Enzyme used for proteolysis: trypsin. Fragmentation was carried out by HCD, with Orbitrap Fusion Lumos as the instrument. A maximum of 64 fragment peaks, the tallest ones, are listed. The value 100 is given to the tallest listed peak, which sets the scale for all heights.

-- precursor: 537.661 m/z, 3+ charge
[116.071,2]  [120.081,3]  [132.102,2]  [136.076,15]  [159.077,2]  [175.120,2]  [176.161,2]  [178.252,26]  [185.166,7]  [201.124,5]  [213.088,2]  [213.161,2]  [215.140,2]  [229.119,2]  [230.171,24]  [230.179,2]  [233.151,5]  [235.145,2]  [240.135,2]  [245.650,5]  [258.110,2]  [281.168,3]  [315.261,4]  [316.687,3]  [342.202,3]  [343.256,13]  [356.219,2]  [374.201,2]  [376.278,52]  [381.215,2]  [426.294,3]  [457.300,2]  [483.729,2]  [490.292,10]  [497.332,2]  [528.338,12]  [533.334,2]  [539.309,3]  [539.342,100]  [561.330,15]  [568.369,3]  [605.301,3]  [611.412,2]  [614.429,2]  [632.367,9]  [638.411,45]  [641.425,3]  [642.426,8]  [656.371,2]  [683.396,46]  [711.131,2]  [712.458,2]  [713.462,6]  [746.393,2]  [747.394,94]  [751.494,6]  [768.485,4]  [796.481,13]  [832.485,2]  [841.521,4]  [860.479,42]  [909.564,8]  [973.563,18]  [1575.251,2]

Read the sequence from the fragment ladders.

Charge 3+ and m/z 537.661 put the neutral mass of the precursor at 1609.961 Da.

y ladder as read from the C-terminus, with water plus a proton (19.018) as the base:
y1 376.278: +357.260 = K(+229.16)
y2 539.342: +163.064 = Y
y3 638.411: +99.069 = V
y4 751.494: +113.083 = L/I
Remainder from the last y ion to MH+: 859.47 = an unresolved gap

We read the b series from the N-terminus, starting from a proton (1.007):
b1 343.256: +342.249 = L/I with the terminal +229.16
b2 490.292: +147.036 = M(+15.99)
b3 561.330: +71.038 = A
b4 632.367: +71.037 = A
b5 747.394: +115.027 = D
b6 860.479: +113.085 = L/I
b7 973.563: +113.084 = L/I
Step from the final b ion to the whole peptide (MH+ - H2O): 619.39 = an unresolved gap

Peptide matched to the spectrum: (+229.16)-LM(+15.99)AADILVYK(+229.16), computed mass 1609.952 Da. Note that the steps do not separate L from I.

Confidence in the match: very strong
Ion assignments: Y immonium (136.076), internal LV-CO (185.166), internal DI-CO (201.124), internal LV (213.161), internal DI (229.119), whole tag (230.171), internal AAD (258.110), a1 (315.261), internal DIL (342.202), b1 (343.256), y1 (376.278), b2-CH4SO (426.294), b2 (490.292), b3-CH4SO (497.332), a3 (533.334), y2 (539.342), b3 (561.330), b4-CH4SO (568.369), b4 (632.367), y3 (638.411), b5-CH4SO (683.396), b5 (747.394), y4 (751.494), b6-CH4SO (796.481), a6 (832.485), b6 (860.479), b7-CH4SO (909.564), b7 (973.563)